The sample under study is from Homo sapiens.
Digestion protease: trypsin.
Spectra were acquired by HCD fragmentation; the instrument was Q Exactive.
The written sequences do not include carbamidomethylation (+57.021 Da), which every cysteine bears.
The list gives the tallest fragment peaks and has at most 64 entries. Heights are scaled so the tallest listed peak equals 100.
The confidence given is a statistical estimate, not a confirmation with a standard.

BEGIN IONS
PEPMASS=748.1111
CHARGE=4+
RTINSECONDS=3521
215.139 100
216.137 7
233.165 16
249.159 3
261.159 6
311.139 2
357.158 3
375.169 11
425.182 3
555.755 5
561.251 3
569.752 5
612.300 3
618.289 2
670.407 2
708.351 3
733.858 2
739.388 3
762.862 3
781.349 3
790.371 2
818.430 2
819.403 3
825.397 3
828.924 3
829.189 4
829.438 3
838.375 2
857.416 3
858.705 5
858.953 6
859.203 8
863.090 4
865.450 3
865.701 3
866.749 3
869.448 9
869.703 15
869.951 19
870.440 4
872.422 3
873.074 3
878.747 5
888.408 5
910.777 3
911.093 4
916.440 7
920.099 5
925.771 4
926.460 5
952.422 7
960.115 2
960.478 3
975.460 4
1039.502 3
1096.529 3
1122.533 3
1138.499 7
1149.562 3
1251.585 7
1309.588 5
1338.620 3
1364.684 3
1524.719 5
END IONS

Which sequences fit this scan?
GLKDM[Oxidation]GYGNWISKPQEEKNFYLCPV
Chance of being right: 99%

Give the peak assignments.
y2 at 215.139, int(FY) at 311.139, y3-H2O at 357.158, y3 at 375.169, int(NFY) at 425.182, b10-NH3++ at 561.251, b10++ at 569.752, int(PQEEK) at 612.300, b6 at 618.289, b13++ at 733.858, b7 at 781.349, b8 at 838.375, b22+++ at 872.422, b23+++ at 925.771, y15++ at 926.460, b9 at 952.422, b17++ at 975.460, b18++ at 1039.502, b19++ at 1096.529, b10 at 1138.499, b11 at 1251.585, b12 at 1338.620

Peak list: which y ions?
y2, y3 and y15.

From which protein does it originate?
Double-stranded RNA-specific adenosine deaminase (ADAR, P55265), residues 1202 to 1226.

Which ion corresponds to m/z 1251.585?
m/z 1251.585 is assigned as b11, that is, the first 11 residues (GLKDMGYGNWI), charge 1+.

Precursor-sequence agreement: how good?
Using the theoretical m/z of 748.1110, one obtains an error of +0.1 ppm.